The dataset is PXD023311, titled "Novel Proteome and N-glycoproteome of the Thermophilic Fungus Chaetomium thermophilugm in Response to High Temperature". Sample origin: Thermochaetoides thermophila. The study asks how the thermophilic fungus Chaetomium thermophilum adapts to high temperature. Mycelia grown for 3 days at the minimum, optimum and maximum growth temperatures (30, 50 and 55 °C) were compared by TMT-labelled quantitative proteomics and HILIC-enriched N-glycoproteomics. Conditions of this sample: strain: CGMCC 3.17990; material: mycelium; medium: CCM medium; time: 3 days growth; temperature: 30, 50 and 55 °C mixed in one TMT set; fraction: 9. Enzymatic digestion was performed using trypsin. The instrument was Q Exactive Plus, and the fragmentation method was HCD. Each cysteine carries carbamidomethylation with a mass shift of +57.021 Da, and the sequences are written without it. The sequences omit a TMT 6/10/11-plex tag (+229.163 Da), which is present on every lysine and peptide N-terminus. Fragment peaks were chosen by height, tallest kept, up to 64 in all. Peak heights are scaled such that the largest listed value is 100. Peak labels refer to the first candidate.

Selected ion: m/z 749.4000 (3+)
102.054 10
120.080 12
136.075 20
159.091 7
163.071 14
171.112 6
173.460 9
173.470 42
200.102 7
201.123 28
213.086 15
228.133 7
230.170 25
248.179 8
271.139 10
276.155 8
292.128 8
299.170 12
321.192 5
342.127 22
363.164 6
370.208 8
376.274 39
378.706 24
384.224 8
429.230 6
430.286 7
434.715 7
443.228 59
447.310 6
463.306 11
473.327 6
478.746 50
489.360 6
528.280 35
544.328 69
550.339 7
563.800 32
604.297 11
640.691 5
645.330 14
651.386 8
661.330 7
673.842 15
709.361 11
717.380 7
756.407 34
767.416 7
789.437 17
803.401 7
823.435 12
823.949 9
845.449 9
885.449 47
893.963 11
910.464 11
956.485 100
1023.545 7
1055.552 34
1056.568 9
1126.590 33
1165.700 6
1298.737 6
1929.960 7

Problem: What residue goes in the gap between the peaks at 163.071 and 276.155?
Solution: The residue mass of leucine or isoleucine (L/I) is 113.084, which matches the gap of 113.084.

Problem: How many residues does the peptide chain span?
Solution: Residues: 21.

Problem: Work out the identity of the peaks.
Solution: 163.071 -> y2 +SG, 276.155 -> y3 +L, 430.286 -> b2 +SI, 544.328 -> b3 +N, 756.407 -> b5 +PD, 885.449 -> b6 +E, 956.485 -> b7 +A, 1055.552 -> b8 +V, 1126.590 -> b9 +A, 200.102 -> GAA internal, 271.139 -> QAA internal, 292.128 -> AYG internal, 299.170 -> AVQ internal, 342.127 -> PDE internal, 363.164 -> AYGA internal, 370.208 -> AAVQ internal, 384.224 -> QAAI internal, 102.054 -> immonium E, 136.075 -> immonium Y, 230.170 -> tag ion

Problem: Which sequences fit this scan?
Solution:
#1 SINPDEAVAYGAAVQAAILSG, probability 99%

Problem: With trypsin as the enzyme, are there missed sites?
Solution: No missed cleavages.